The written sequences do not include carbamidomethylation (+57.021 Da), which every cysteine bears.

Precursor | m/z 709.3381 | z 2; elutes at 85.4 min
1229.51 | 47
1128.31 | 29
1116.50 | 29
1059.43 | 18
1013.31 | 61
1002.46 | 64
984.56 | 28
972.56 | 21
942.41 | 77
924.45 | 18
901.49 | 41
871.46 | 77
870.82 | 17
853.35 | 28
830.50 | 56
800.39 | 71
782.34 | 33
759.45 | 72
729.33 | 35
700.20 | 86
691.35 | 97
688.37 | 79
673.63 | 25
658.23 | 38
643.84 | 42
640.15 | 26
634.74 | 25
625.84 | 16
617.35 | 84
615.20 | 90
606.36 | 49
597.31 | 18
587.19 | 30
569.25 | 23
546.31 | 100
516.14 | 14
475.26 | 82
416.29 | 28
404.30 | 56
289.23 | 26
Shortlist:
  GGGSGGGGGSGGGSIGGLGL	fairly confident
Modifications: none; Elemental formula: C55H92N20O24; Theoretical neutral mass: 1416.6593 Da; Explained intensity: 27%; Backbone bonds with an ion: 6 of 19; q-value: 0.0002; Neutral mass: 1416.662 Da; Stretches of unproven order: G1-G11, G13-I15, G19-L20
Matched peaks: y5 (416.29) | y8 +GSI (673.63) | b11 (688.37) | b15 (1002.46) | b16 +G (1059.43) | b17 +G (1116.50) | b18 +L (1229.51) | b14-18 (871.46) | b15-18 (984.56) | a9 (516.14) | parent-18^2 (700.20)

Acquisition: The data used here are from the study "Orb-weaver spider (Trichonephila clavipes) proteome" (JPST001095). Sample organism: Trichonephila clavipes. Peptides were produced with trypsin as the protease. Spectrometer: LTQ Orbitrap. Fragment m/z values are accurate only to about 0.5.